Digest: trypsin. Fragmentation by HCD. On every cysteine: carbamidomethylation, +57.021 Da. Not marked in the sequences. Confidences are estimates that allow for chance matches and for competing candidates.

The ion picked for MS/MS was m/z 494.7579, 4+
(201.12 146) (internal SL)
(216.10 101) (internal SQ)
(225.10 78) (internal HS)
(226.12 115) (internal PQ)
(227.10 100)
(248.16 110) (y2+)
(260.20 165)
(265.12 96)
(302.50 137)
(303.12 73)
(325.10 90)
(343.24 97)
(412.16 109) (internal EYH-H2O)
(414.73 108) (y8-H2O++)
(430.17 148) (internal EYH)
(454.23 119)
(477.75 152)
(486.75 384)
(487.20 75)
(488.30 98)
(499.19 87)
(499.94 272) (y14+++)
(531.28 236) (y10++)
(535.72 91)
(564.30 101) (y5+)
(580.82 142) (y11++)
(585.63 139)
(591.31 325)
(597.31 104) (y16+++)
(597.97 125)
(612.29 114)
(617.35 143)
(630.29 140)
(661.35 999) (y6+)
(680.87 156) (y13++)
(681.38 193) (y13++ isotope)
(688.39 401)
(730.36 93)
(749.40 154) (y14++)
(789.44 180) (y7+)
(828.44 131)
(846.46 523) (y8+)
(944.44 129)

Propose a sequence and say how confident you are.
SVEYHSLVSQGKPQSTTK 99%